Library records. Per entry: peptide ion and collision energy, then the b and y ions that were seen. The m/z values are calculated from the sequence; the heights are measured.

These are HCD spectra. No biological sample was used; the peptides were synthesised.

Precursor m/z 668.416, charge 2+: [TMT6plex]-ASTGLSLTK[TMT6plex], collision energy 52
301.207|100.0 [b1],
376.276|47.0 [y1],
388.239|71.0 [b2],
477.323|31.0 [y2],
489.287|36.0 [b3],
518.316|14.0 [y8 2+],
546.308|83.0 [b4],
590.407|9.0 [y3],
659.393|28.0 [b5],
677.440|8.0 [y4],
746.425|18.0 [b6],
847.545|2.0 [y6]

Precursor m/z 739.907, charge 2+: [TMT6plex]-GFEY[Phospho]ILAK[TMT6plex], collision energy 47
287.192|69.0 [b1],
376.276|62.0 [y1],
434.260|45.0 [b2],
447.313|46.0 [y2],
560.397|28.0 [y3],
563.303|100.0 [b3],
673.481|7.0 [y4],
806.332|51.0 [b4],
919.416|11.0 [b5],
1032.500|4.0 [b6],
1103.538|2.0 [b7]

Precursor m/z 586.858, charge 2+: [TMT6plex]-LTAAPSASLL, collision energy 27
132.102|1.0 [y1],
245.186|6.0 [y2],
343.254|1.0 [b1],
515.339|4.0 [b3],
586.376|100.0 [b4],
770.461|3.0 [b6],
841.498|6.0 [b7],
928.530|15.0 [b8],
1041.614|1.0 [b9]

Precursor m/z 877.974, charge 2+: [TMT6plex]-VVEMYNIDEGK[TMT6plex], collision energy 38
329.239|100.0 [b1],
376.276|22.0 [y1],
428.307|47.0 [b2],
433.297|55.0 [y2],
557.350|86.0 [b3],
562.340|61.0 [y3],
677.367|35.0 [y4],
688.390|42.0 [b4],
790.451|15.0 [y5],
851.453|24.0 [b5],
904.494|20.0 [y6],
965.496|27.0 [b6],
1067.557|16.0 [y7],
1078.580|9.0 [b7],
1193.607|15.0 [b8],
1198.598|9.0 [y8],
1322.650|3.0 [b9],
1327.640|5.0 [y9],
1426.708|7.0 [y10]

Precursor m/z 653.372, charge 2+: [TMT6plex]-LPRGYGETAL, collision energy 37
132.102|40.0 [y1],
203.139|43.0 [y2],
304.187|8.0 [y3],
343.254|96.0 [b1],
408.750|6.0 [b5 2+],
437.261|10.0 [b6 2+],
501.782|100.0 [b7 2+],
552.306|80.0 [b8 2+],
587.825|67.0 [b9 2+],
596.408|4.0 [b3],
710.336|1.0 [y7],
866.437|2.0 [y8],
873.514|3.0 [b6],
963.489|57.0 [y9],
1002.557|13.0 [b7],
1103.605|8.0 [b8],
1174.642|4.0 [b9]

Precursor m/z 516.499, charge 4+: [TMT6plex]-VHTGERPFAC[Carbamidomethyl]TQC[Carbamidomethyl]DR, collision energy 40
175.119|94.0 [y1],
225.592|1.0 [y3 2+],
233.652|31.0 [b2 2+],
284.176|8.0 [b3 2+],
289.621|1.0 [y4 2+],
290.146|20.0 [y2],
303.842|2.0 [b6 3+],
312.687|3.0 [b4 2+],
329.239|100.0 [b1],
336.193|3.0 [b7 3+],
377.208|4.0 [b5 2+],
385.215|7.0 [b8 3+],
408.894|6.0 [b9 3+],
450.177|64.0 [y3],
455.259|16.0 [b6 2+],
462.238|2.0 [b10 3+],
466.298|37.0 [b2],
503.785|5.0 [b7 2+],
567.345|3.0 [b3],
577.319|37.0 [b8 2+],
577.740|2.0 [y9 2+],
578.235|50.0 [y4],
612.838|39.0 [b9 2+],
624.367|2.0 [b4],
655.790|4.0 [y10 2+],
679.283|36.0 [y5],
692.853|13.0 [b10 2+],
743.377|3.0 [b11 2+],
748.822|23.0 [y12 2+],
753.409|6.0 [b5],
799.346|17.0 [y13 2+],
807.406|2.0 [b12 2+],
839.313|16.0 [y6],
910.351|9.0 [y7],
1057.419|5.0 [y8],
1154.472|18.0 [y9]

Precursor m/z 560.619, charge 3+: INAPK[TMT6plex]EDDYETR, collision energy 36
175.119|10.0 [y1],
228.134|42.0 [b2],
276.167|27.0 [y2],
299.171|8.0 [b3],
405.209|5.0 [y3],
568.273|28.0 [y4],
642.817|19.0 [y8 2+],
683.299|20.0 [y5],
691.344|100.0 [y9 2+],
726.862|48.0 [y10 2+],
783.883|36.0 [y11 2+],
798.326|13.0 [y6],
927.369|10.0 [y7]

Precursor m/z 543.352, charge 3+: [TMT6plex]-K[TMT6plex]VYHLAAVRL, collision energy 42
132.102|12.0 [y1],
288.203|5.0 [y2],
294.218|35.0 [b1 2+],
343.752|30.0 [b2 2+],
387.271|3.0 [y3],
390.248|4.0 [y7 2+],
425.284|46.0 [b3 2+],
458.309|10.0 [y4],
493.813|100.0 [b4 2+],
529.346|56.0 [y5],
550.355|30.0 [b5 2+],
585.874|32.0 [b6 2+],
587.428|14.0 [b1],
621.392|19.0 [b7 2+],
642.430|27.0 [y6],
670.926|8.0 [b8 2+],
686.497|7.0 [b2],
779.489|19.0 [y7],
849.560|7.0 [b3],
942.552|12.0 [y8],
1041.620|7.0 [y9]

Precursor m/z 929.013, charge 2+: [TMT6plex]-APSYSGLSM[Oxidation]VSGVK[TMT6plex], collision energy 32
301.207|100.0 [b1],
376.276|70.0 [y1],
398.260|4.0 [b2],
475.344|9.0 [y2],
485.292|10.0 [b3],
532.366|25.0 [y3],
619.398|42.0 [y4],
648.355|15.0 [b4],
718.466|16.0 [y5],
735.387|10.0 [b5],
778.913|10.0 [y13 2+],
792.409|9.0 [b6],
865.501|9.0 [y6],
905.493|13.0 [b7],
952.534|9.0 [y7],
992.525|12.0 [b8],
1122.639|5.0 [y9],
1139.560|3.0 [b9],
1209.671|4.0 [y10],
1238.629|4.0 [b10],
1372.734|2.0 [y11],
1382.682|2.0 [b12],
1481.751|4.0 [b13],
1556.819|10.0 [y13]

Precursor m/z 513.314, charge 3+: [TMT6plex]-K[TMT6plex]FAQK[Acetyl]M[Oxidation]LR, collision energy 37
175.119|60.0 [y1],
288.203|16.0 [y2],
294.218|34.0 [b1 2+],
367.752|25.0 [b2 2+],
403.270|32.0 [b3 2+],
467.300|53.0 [b4 2+],
552.352|100.0 [b5 2+],
587.428|4.0 [b1],
605.344|8.0 [y4],
625.870|21.0 [b6 2+],
682.412|9.0 [b7 2+],
733.403|4.0 [y5],
804.440|5.0 [y6],
933.592|6.0 [b4]

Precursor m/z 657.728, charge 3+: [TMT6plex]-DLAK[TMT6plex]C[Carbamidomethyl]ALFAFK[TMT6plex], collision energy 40
345.197|75.0 [b1],
376.276|65.0 [y1],
443.792|20.0 [b4 2+],
458.281|33.0 [b2],
523.344|66.0 [y2],
523.807|56.0 [b5 2+],
529.318|34.0 [b3],
559.326|100.0 [b6 2+],
594.381|77.0 [y3],
615.868|92.0 [b7 2+],
689.402|60.0 [b8 2+],
721.933|14.0 [y8 2+],
724.920|36.0 [b9 2+],
741.450|75.0 [y4],
757.452|16.0 [y9 2+],
798.455|12.0 [b10 2+],
813.994|25.0 [y10 2+],
854.534|32.0 [y5],
886.576|12.0 [b4],
925.571|25.0 [y6],
1046.607|11.0 [b5],
1085.602|28.0 [y7],
1117.644|13.0 [b6],
1230.728|11.0 [b7],
1377.797|9.0 [b8],
1448.834|5.0 [b9]